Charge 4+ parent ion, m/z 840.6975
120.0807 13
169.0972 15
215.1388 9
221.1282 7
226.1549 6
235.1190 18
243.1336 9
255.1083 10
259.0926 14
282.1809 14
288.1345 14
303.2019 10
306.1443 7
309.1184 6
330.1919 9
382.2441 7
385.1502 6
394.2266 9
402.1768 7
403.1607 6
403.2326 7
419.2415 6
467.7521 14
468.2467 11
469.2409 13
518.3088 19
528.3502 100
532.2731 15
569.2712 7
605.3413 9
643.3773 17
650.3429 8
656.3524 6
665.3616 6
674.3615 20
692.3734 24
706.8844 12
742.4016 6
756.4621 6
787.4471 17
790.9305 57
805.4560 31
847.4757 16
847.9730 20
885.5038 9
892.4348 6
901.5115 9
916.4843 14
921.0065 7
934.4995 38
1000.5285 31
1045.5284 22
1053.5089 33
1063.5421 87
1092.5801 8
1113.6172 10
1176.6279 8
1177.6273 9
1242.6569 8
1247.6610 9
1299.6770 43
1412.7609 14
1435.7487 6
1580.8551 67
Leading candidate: HPLAVSSLEELANGTFLPAIGEIDELDPKGVK [99%]
Formula: C151H243N37O49 | Precursor error: -1.5 ppm | Bonds covered: 24 of 31 | Organism: Escherichia coli
Peak annotations:
528.35 → y5
1063.54 → b10
1580.86 → y15
790.93 → y15++
1299.68 → y12
934.50 → b9
805.46 → b8
1000.53 → y9
692.37 → b7
1045.53 → b10-H2O
847.97 → y16++ iso1
674.36 → b7-H2O
518.31 → b5
235.12 → b2
787.45 → b8-H2O
643.38 → y6
847.48 → y16++
532.27 → b10++
169.10 → int(PA)
467.75 → b9++
259.09 → int(EE)
288.13 → int(GTF-H2O)
916.48 → b9-H2O
282.18 → int(PLA)
1412.76 → y13
120.08 → F immonium
706.88 → y13++
468.25 → int(PAIGE)
303.20 → y3
1113.62 → y10
885.50 → y8
394.23 → b8-H2O++
605.34 → b6
1177.63 → b11 iso1
215.14 → int(LE-CO)
1247.66 → b12
330.19 → b3-H2O
243.13 → int(LE)
1242.66 → y11
1092.58 → y21++
1176.63 → b11
650.34 → y12++
306.14 → int(GTF)
921.01 → y17++
403.23 → b8++
382.24 → int(PKGV)
226.15 → int(PK)
419.24 → b4
756.46 → y7
742.40 → y14++

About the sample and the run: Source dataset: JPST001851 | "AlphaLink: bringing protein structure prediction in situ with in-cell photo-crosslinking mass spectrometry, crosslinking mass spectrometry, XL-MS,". Source organism: Escherichia coli. The sample: run type: fraction series; strain: K12; material: cells; treatment: photo-leucine labelling and in-cell UV crosslinking; dose: 0.75 mM photo-leucine; time: 22 h growth; medium: M9 minimal medium with 0.2% glucose; extract: membrane fraction, crosslinked peptides enriched by SCX and SEC; fraction: SCX18_SEC6. The peptides result from digestion with trypsin. Data were collected on Orbitrap Fusion Lumos.